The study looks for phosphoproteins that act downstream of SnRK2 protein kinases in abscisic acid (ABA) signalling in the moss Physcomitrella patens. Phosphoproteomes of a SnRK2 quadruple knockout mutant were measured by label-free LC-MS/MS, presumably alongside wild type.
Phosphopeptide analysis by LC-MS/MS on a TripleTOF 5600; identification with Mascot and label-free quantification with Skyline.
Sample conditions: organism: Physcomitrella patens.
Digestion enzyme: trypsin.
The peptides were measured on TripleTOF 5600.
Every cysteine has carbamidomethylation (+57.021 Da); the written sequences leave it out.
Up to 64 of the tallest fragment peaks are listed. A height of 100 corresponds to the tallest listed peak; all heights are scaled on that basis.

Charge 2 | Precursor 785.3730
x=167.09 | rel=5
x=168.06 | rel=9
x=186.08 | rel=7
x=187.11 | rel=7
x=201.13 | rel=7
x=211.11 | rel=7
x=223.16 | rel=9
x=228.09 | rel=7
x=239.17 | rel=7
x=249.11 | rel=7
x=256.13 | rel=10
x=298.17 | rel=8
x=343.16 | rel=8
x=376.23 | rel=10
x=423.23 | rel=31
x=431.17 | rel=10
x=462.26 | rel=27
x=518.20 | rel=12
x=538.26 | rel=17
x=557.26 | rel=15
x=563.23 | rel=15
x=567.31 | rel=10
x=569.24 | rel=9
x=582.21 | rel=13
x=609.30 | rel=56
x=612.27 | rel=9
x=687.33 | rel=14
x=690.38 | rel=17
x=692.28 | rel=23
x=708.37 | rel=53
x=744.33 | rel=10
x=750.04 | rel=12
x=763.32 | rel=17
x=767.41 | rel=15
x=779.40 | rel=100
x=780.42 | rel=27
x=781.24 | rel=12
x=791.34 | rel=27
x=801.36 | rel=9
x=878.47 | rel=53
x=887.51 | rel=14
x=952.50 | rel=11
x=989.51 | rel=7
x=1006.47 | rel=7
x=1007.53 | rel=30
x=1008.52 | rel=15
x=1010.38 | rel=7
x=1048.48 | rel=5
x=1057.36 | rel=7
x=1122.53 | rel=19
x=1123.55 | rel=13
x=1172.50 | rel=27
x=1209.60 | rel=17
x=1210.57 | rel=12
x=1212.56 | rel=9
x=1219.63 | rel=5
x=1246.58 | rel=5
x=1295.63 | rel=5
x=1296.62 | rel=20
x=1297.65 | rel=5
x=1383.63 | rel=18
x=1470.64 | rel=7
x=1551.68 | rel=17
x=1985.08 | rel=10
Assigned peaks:
- 187.11: b2
- 256.13: b3-H2O
- 343.16: b4-H2O
- 423.23: y3
- 538.26: y4
- 563.23: b6
- 609.30: y5
- 692.28: b7
- 708.37: y6
- 779.40: y7
- 791.34: b8
- 878.47: y8
- 989.51: y9-H2O
- 1007.53: y9
- 1122.53: y10
- 1209.60: y11
- 1296.62: y12
- 1383.63: y13
- 1470.64: y14
Putative IDs:
#1 VSSSSDEVAVADTFR (99%)
Molecular formula: C65H104N18O27
Calculated mass: 1568.7318 Da
Cleavages seen: 12 of 14
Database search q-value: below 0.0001
Measured neutral mass: 1568.731 Da